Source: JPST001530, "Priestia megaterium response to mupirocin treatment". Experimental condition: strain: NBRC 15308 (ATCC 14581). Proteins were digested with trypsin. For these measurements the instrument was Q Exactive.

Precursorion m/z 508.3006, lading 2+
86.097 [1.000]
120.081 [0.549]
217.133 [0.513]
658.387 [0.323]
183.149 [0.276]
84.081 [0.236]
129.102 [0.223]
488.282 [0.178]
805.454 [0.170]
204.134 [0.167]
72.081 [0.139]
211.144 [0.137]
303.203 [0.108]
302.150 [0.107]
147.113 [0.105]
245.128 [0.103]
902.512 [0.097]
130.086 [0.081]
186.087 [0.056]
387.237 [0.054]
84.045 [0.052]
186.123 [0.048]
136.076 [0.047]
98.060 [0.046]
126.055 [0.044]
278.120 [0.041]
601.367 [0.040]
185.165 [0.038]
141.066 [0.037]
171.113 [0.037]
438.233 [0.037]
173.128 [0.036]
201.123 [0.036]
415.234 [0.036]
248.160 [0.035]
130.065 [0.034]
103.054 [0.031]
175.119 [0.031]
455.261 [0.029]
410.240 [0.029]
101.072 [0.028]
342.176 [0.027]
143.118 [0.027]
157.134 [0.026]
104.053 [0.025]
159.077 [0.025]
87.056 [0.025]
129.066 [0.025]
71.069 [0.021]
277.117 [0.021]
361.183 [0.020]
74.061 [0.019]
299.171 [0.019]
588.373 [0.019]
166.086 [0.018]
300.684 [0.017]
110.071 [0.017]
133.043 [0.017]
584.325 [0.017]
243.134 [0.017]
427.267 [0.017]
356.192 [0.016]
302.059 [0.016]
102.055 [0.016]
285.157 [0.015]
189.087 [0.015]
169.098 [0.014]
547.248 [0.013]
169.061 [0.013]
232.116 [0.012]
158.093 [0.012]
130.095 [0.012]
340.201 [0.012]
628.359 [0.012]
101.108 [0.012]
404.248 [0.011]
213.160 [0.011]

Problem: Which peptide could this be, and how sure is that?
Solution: LPFGIGQVGK (confidence 99%)

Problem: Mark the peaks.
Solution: 147.113 is y1 +K | 204.134 is y2 +G | 303.203 is y3 +V | 488.282 is y5 +GQ | 601.367 is y6 +I | 658.387 is y7 +G | 805.454 is y8 +F | 902.512 is y9 +P | 211.144 is b2 +LP | 415.234 is b4 +FG | 129.102 is y1-H2O | 130.086 is y1-NH3 | 186.123 is y2-H2O | 340.201 is b3-H2O | 183.149 is a2 | 387.237 is a4 | 143.118 is internal-GI-CO | 158.093 is internal-GQ-CO | 171.113 is internal-GI | 186.087 is internal-GQ | 217.133 is internal-PF-CO | 245.128 is internal-PF | 285.157 is internal-GQV | 299.171 is internal-IGQ | 302.150 is internal-PFG | 342.176 is internal-GQVG | 356.192 is internal-GIGQ | 72.081 is immonium V | 84.045 is immonium Q-NH3 | 84.081 is immonium K-NH3 | 86.097 is immonium L/I | 101.072 is immonium Q | 101.108 is immonium K | 120.081 is immonium F

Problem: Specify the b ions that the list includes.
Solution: b2 and b4.

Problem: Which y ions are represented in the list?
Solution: y1, y2, y3, y5, y6, y7, y8 and y9.

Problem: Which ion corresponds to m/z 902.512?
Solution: The identity of the m/z 902.512 peak is y9: the last 9 residues (PFGIGQVGK), charge 1+.